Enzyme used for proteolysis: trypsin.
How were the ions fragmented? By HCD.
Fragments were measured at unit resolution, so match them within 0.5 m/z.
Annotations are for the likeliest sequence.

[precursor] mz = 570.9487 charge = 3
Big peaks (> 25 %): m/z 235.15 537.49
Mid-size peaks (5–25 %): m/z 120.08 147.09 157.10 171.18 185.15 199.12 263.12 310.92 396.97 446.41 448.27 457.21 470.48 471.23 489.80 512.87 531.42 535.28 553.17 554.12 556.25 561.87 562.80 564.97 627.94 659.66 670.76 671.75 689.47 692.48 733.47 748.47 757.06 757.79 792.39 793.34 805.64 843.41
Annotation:
- y4++, 310.92
- y6 +GD, 792.39
- y6++, 396.97
- y7++ +V, 446.41
- y8++ +S, 489.80
- y10++ +EF, 627.94
- y11++ +E, 692.48
- y12++ +E, 757.06
- y13++ +P, 805.64
- b2 +TP, 199.12
- b4 +EE, 457.21
- b6 +EF, 733.47
- y1-H2O, 157.10
- a2, 171.18
- y13+++ or b10-H2O++, 537.49
- prec-H2O+++, 564.97
- immonium F, 120.08
- y6 iso1, 793.34
Suggested sequence: TPEEEFSVGDK(cam)LFR 65%; else another sequence or form 35%
Measured neutral mass: 1709.824 Da